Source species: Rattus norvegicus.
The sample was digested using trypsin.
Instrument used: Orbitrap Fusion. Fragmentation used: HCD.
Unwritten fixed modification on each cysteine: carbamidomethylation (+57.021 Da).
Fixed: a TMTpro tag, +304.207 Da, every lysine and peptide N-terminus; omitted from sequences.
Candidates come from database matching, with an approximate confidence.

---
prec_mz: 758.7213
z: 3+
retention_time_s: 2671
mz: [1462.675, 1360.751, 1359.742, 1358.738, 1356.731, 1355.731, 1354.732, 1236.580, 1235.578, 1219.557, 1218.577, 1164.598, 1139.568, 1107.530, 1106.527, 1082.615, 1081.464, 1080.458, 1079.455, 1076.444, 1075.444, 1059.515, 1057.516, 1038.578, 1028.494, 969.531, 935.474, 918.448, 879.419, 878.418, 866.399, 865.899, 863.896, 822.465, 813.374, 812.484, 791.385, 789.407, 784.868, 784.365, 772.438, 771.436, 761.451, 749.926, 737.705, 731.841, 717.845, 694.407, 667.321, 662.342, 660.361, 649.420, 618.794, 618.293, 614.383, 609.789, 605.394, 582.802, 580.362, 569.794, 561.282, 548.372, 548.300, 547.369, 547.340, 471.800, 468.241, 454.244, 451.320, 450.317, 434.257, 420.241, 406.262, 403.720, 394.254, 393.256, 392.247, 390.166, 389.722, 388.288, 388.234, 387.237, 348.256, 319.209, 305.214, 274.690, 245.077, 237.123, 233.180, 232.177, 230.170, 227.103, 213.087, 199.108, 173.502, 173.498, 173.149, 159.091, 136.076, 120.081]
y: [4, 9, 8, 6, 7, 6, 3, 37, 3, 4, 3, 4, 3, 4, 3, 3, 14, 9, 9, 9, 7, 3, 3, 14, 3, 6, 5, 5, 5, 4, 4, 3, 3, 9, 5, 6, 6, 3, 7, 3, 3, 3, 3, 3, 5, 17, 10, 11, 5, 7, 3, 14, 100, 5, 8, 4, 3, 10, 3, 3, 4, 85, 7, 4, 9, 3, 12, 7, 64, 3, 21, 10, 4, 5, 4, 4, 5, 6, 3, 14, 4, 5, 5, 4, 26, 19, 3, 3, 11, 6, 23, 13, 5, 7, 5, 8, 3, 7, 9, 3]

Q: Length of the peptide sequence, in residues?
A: 13 residues.

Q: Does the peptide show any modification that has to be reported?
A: No.

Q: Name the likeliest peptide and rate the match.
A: SREEEWDPEYTPK (confident, 99%)

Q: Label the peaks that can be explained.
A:
| m/z | ion |
|---|---|
| 136.076 | Y immonium |
| 159.091 | W immonium |
| 199.108 | int TP |
| 213.087 | int DP |
| 227.103 | int PE |
| 274.690 | y2++ |
| 305.214 | whole tag |
| 390.166 | int PEY |
| 392.247 | b1 |
| 403.720 | b4++ |
| 451.320 | y1 |
| 468.241 | b5++ |
| 548.372 | y2 |
| 561.282 | b6++ |
| 609.789 | b7-H2O++ |
| 618.794 | b7++ |
| 649.420 | y3 |
| 660.361 | b3-NH3 |
| 667.321 | b8++ |
| 731.841 | b9++ |
| 789.407 | b4-NH3 |
| 812.484 | y4 |
| 813.374 | b10++ |
| 863.896 | b11++ |
| 918.448 | b5-NH3 |
| 935.474 | b5 |
| 1038.578 | y6 |
| 1218.577 | b7-H2O |
| 1219.557 | b7-NH3 |
| 1236.580 | b7 |
| 1462.675 | b9 |
Probably co-isolated: EIFQNEK [z=2] - b2 547.340, y2 580.362, b3 694.407, b4 822.465, y5 969.531, y6 1082.615